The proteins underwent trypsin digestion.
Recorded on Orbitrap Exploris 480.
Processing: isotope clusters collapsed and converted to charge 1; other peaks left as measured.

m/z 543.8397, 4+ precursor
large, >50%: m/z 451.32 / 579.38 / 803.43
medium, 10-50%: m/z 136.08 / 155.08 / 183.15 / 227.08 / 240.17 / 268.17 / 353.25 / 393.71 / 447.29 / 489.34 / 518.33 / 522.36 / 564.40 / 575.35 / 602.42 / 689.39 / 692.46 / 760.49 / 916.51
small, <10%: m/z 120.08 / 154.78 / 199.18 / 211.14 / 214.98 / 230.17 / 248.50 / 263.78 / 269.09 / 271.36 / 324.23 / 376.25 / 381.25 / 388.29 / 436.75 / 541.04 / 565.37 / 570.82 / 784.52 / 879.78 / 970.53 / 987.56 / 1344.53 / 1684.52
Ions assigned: {"451.32": "y1 +K[TMTpro]", "522.36": "y2 +A", "579.38": "y3 +G", "692.46": "y4 +L", "376.25": "b1 +[TMTpro]-A", "447.29": "b2 +A", "518.33": "b3 +A", "575.35": "b4 +G", "689.39": "b5 +N", "803.43": "b6 +N", "916.51": "b7 +I", "987.56": "b8 +A", "970.53": "b8-NH3", "155.08": "GP internal", "183.15": "PI-CO internal", "211.14": "PI internal", "268.17": "IGP internal", "324.23": "PIL internal", "381.25": "IGPI internal", "565.37": "PILLGA internal"}
Sequences that fit: {"[TMTpro]-AAAGNNIAIGPILLGAK[TMTpro]": "99%"}
PTMs: a TMTpro tag on the N-terminus and a TMTpro tag on K17 | Molecular formula: C86[13C]14H172N22[15N]4O26 | Intensity explained: 69% | Backbone bonds with an ion: 12 of 16 | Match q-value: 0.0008 | Precursor neutral mass: 2171.330 Da | Residues the ladder does not order: I9-L13